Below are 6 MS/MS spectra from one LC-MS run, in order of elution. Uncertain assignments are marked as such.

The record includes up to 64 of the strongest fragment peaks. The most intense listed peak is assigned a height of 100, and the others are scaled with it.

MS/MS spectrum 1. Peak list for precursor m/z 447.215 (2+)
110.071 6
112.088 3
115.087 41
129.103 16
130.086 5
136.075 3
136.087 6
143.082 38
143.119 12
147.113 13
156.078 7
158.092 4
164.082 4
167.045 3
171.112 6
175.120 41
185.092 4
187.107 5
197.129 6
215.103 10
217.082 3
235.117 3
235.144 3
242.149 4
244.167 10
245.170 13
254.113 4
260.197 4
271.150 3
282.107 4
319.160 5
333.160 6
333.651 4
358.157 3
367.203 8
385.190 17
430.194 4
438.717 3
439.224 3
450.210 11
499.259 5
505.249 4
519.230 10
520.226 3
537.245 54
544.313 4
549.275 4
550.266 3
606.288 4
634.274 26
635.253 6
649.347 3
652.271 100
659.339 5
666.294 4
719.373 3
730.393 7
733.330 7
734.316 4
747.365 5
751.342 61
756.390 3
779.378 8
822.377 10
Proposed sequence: AAVDSGW[+31.9898]R, 90%
Molecular formula: C37H56N12O14
Species: Acididesulfobacillus acetoxydans
Peak identities: 112.088 [imm R-NH3]; 115.087 [a2]; 143.082 [b2]; 143.119 [AV-CO internal]; 158.092 [y1-NH3]; 171.112 [AV internal]; 175.120 [y1]; 187.107 [VD-CO internal]; 215.103 [VD internal]; 242.149 [b3]; 450.210 [y3]; 519.230 [y4-H2O]; 537.245 [y4]; 652.271 [y5]; 733.330 [y6-H2O]; 734.316 [y6-NH3]; 751.342 [y6]; 822.377 [y7]

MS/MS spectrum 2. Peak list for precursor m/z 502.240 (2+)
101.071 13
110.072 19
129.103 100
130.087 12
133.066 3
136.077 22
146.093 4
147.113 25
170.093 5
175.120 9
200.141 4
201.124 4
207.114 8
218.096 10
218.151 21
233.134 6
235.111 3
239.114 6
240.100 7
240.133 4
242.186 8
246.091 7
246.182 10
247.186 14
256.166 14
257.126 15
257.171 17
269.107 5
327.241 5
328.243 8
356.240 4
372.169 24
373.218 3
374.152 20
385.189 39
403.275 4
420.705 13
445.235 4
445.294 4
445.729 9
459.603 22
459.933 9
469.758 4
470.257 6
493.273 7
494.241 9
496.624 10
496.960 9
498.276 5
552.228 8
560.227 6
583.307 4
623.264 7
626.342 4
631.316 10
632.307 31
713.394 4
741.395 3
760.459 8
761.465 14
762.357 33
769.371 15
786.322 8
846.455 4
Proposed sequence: YAHMGPEAK, 99%
Molecular formula: C44H66N12O13S
Species: Acididesulfobacillus acetoxydans
Peak identities: 110.072 [imm H]; 129.103 [y1-H2O]; 130.087 [y1-NH3]; 136.077 [imm Y]; 147.113 [y1]; 200.141 [y2-H2O]; 201.124 [y2-NH3]; 207.114 [a2]; 218.151 [y2]; 235.111 [b2]; 372.169 [b3]; 385.189 [y7^2]; 420.705 [y8^2]; 560.227 [b5]; 632.307 [y6]; 769.371 [y7]; 786.322 [b7]

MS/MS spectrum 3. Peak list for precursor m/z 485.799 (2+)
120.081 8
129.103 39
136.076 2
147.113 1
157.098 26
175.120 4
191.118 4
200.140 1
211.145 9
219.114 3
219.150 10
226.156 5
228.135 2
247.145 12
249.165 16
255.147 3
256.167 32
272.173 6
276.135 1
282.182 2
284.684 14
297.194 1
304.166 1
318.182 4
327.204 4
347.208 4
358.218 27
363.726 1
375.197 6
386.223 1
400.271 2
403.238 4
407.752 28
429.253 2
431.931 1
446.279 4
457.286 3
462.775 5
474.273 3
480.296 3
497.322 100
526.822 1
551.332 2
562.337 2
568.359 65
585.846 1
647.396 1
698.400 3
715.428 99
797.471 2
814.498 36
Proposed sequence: GVVFAPKPR, 99%
Molecular formula: C46H75N13O10
Species: Acididesulfobacillus acetoxydans
Peak identities: 120.081 [imm F]; 129.103 [a2]; 157.098 [b2]; 175.120 [y1]; 191.118 [FA-CO internal]; 219.114 [FA internal]; 219.150 [VF-CO internal]; 226.156 [PK internal]; 247.145 [VF internal]; 249.165 [y4^2]; 255.147 [y2-NH3]; 256.167 [b3]; 272.173 [y2]; 284.684 [y5^2]; 297.194 [APK internal]; 318.182 [VFA internal]; 358.218 [y6^2]; 400.271 [y3]; 403.238 [b4]; 407.752 [y7^2]; 446.279 [a5]; 457.286 [y8^2]; 474.273 [b5]; 480.296 [y4-NH3]; 497.322 [y4]; 551.332 [y5-NH3]; 568.359 [y5]; 698.400 [y6-NH3]; 715.428 [y6]; 797.471 [y7-NH3]; 814.498 [y7]

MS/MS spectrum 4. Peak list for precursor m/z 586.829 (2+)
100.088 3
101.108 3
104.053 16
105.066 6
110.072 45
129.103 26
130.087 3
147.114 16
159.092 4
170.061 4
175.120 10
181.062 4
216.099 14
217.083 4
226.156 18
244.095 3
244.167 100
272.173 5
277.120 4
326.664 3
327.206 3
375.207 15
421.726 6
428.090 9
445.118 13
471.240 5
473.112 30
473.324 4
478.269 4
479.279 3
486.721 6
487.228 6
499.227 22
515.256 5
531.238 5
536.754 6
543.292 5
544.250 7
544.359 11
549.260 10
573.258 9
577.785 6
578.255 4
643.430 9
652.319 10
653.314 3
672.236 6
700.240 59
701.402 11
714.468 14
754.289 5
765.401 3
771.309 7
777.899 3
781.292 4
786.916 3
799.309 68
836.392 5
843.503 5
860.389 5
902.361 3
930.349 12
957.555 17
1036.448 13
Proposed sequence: SQNEAVAAVKR, 90%
Molecular formula: C48H85N17O17
Species: Acididesulfobacillus acetoxydans
Peak identities: 101.108 [imm K]; 175.120 [y1]; 216.099 [b2]; 473.324 [y4]; 479.279 [y9^2]; 544.359 [y5]; 643.430 [y6]; 714.468 [y7]; 843.503 [y8]; 957.555 [y9]

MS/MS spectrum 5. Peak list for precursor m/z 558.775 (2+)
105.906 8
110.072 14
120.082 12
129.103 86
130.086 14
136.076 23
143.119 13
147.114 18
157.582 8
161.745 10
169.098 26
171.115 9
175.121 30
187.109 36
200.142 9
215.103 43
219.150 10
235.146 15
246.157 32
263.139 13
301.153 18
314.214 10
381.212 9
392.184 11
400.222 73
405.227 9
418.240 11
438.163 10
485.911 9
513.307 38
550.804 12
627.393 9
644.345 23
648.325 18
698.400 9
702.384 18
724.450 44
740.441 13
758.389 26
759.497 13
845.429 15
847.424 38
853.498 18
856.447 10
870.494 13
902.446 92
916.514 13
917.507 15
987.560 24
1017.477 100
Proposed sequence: VDGSNMIVN[-17.0265]GK, 45% or another sequence or form, 55%
Peak identities: 129.103 [y1-H2O]; 130.086 [y1-NH3]; 147.114 [y1]; 187.109 [a2]; 215.103 [b2]; 301.153 [y3]; 400.222 [y4]; 513.307 [y5]; 644.345 [y6]; 758.389 [y7]; 845.429 [y8]; 902.446 [y9]; 1017.477 [y10]

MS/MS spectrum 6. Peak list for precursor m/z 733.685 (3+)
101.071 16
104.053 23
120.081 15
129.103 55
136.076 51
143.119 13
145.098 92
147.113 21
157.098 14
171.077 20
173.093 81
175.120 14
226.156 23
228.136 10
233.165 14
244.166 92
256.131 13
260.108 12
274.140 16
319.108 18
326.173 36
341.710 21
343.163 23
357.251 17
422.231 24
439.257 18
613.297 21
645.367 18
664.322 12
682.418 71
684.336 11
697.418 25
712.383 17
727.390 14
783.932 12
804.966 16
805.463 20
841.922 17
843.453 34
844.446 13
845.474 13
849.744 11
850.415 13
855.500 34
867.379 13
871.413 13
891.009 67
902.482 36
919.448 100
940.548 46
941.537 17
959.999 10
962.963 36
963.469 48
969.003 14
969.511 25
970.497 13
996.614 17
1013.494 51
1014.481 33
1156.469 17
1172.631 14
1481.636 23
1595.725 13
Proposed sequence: TATSPYGRDESMGYPLDLPK at M+1, 40% or another sequence or form, 60%
Peak identities: 104.053 [imm M]; 129.103 [y1-H2O]; 136.076 [imm Y]; 145.098 [a2]; 147.113 [y1]; 173.093 [b2]; 226.156 [y2-H2O]; 244.166 [y2]; 256.131 [b3-H2O]; 274.140 [b3]; 326.173 [PLD internal]; 341.710 [y6^2]; 343.163 [b4-H2O]; 357.251 [y3]; 439.257 [PLDL internal]; 682.418 [y6]; 845.474 [y7]; 919.448 [y16^2]; 962.963 [y17^2]; 963.469 [y17^2 13C]; 1013.494 [y18^2]

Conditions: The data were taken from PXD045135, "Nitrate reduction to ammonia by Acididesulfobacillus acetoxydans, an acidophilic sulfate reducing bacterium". Taxonomy: Acididesulfobacillus acetoxydans. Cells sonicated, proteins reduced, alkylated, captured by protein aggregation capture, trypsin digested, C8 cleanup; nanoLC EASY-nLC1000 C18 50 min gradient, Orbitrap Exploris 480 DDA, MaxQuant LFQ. enzyme=trypsin. Instrument: Orbitrap Exploris 480, HCD.